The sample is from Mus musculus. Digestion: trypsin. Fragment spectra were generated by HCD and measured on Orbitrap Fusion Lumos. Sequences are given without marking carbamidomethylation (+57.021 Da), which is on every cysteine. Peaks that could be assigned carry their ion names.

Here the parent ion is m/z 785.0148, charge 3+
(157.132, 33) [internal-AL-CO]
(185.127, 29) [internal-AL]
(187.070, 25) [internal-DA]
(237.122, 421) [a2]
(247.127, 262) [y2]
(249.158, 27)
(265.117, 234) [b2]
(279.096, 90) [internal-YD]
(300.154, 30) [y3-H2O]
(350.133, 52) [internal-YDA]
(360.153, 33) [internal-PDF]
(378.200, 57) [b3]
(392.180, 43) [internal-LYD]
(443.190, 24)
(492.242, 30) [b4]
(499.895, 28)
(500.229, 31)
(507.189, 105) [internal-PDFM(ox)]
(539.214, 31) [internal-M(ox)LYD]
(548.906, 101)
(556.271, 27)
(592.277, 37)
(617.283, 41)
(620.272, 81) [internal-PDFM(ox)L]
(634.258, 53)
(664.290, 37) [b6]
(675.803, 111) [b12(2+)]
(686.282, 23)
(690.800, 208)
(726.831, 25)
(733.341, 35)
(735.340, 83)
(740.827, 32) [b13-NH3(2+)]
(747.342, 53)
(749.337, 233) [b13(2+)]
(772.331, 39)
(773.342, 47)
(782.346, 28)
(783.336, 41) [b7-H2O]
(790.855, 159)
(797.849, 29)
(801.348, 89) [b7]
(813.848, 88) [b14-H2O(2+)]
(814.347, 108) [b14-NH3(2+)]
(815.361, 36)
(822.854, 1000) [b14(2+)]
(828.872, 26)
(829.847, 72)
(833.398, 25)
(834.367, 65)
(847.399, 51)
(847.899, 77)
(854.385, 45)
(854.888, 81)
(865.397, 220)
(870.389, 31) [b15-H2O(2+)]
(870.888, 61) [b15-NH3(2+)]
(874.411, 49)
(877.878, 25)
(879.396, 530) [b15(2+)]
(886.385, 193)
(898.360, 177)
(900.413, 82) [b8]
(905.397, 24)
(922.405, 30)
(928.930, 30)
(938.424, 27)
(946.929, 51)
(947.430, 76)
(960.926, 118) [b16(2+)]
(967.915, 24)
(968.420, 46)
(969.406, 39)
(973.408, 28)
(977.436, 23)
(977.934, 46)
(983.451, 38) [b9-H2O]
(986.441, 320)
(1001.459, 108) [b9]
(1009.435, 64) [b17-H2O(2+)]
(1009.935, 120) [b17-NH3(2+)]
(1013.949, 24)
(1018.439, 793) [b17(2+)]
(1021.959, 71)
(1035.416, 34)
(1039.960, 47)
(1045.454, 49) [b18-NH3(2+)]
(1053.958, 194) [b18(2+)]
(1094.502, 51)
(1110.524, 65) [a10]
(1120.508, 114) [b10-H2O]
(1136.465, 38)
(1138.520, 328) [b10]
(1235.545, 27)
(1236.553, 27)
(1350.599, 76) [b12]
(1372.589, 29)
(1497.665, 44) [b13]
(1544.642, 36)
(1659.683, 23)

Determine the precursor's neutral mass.
2352.023 Da, the result of (m/z minus 1.00728) times 3.

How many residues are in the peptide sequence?
The peptide has 20 residues.

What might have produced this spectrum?
TYLNGDHVTHPDFM(ox)LYDALD
Probability correct: 0.99

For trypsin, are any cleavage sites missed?
No, none.

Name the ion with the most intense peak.
m/z 822.854 is assigned as b14(2+), that is, the first 14 residues (TYLNGDHVTHPDFM), charge 2+.

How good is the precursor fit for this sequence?
Against the calculated m/z of 785.0196, the error is -6.1 ppm.

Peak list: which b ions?
b2, b3, b4, b6, b7, b8, b9, b10, b12, b13, b14, b15, b16, b17 and b18.